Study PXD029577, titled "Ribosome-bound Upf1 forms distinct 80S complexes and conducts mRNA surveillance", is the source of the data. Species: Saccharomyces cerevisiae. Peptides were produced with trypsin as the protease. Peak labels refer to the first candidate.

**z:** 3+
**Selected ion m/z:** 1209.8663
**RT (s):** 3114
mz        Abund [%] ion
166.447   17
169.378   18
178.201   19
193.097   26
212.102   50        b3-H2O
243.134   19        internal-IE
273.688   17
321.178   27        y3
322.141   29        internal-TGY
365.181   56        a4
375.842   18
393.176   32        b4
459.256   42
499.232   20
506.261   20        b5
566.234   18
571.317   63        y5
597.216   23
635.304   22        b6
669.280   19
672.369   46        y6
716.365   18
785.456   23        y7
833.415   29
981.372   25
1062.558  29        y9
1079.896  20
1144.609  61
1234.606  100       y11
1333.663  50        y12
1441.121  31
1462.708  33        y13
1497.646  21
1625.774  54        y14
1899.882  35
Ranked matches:
1) ATGYIENPDATSDC(cam)AYC(cam)IYEVGDNYLTHISSK, strong, 90%
Calculated mass: 3626.5817 Da | Precursor mass error: -1.3 ppm | Cleavages seen: 12 of 31 | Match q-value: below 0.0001 | Organism: Saccharomyces cerevisiae | Measured neutral mass: 3626.577 Da | Order taken from the database: A1-Y4, N7-I18, G22-D23, N24-Y25, H28-I29, S30-K32